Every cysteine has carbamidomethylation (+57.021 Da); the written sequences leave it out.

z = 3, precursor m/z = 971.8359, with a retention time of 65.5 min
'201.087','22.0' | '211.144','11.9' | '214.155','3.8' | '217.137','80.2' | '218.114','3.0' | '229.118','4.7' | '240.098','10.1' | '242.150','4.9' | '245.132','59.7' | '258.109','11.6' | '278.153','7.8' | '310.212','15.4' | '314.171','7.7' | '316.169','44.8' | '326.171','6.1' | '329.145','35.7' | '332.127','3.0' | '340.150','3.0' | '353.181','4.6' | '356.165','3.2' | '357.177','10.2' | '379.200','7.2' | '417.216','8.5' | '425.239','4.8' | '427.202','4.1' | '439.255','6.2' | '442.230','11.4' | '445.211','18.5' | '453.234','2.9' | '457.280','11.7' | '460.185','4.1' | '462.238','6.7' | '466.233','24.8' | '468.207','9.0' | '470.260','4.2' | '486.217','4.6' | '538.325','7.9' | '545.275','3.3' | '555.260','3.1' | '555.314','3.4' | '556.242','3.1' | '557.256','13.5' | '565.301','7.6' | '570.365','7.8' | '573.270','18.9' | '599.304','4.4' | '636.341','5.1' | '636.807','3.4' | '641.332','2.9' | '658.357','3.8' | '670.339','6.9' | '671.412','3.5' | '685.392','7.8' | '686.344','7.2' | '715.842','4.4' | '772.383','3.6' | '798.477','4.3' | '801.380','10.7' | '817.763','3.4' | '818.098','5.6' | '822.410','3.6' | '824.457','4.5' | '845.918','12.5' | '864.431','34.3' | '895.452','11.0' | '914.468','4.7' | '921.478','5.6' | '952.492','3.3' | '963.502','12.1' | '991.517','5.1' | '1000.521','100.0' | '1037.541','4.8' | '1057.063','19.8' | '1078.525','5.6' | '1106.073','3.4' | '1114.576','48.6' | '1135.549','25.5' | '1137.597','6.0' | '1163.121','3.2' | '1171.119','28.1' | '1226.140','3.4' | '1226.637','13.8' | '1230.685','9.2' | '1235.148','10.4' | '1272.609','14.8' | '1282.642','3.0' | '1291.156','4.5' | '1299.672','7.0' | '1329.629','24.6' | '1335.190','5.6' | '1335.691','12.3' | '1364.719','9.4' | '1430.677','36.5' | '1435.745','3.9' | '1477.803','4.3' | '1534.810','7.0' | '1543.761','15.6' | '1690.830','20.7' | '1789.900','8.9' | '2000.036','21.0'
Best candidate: MLAEQIDIPIVFITGHGDVPMAVSTMK
Est. probability: 0.99
Modifications: none
Molecular formula: C130H213N31O38S3
Calculated mass: 2912.4850 Da
Share of listed intensity explained: 85%
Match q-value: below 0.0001
Organism: Cupriavidus necator
Neutral mass: 2912.486 Da
Labelled peaks:
ion	m/z
y2	278.15
y3	379.20
y4	466.23
y5	565.30
y6	636.34
y8	864.43
y9	963.50
y10	1078.53
y11	1135.55
y12	1272.61
y12(2+)	636.81
y13	1329.63
y14	1430.68
y14(2+)	715.84
y15	1543.76
y15(2+)	772.38
y16	1690.83
y16(2+)	845.92
y17	1789.90
y17(2+)	895.45
y19	2000.04
y19(2+)	1000.52
y20(2+)	1057.06
y21(2+)	1114.58
y22(2+)	1171.12
y23(2+)	1235.15
y24(2+)	1299.67
y25(2+)	1335.19
b2	245.13
b3	316.17
b4	445.21
b5	573.27
b7	801.38
b8	914.47
y19-18(2+)	991.52
y23-18(2+)	1226.14
y23-17(2+)	1226.64
y24-17(2+)	1291.16
b4-18	427.20
b5-18	555.26
b5-17	556.24
a2	217.14
a4	417.22
a5	545.28
internal AE	201.09
internal IP	211.14
internal QI-28	214.16
internal ID	229.12
internal EQ-18	240.10
internal QI	242.15
internal EQ	258.11
internal PIV	310.21
internal LAE	314.17
internal DIP	326.17
internal AEQ	329.15
internal QID	357.18
internal IDIP	439.26
internal LAEQ	442.23
internal PIVF	457.28
internal QIDI	470.26
internal EQID	486.22
internal PIVFI	570.37
internal PIVFIT	671.41
y25(2+) isotope	1335.69

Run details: The sample was prepared from Cupriavidus necator H16. The sample: strain: H16 (DSM 428); genome: GCA_000009285.2; material: whole cells; setting: chemostat steady state; medium: minimal medium, ammonium limitation (fructose carbon source); dilution rate: 0.20 per hour. Enzyme used for proteolysis: trypsin. Data were collected with HCD fragmentation on Q Exactive HF.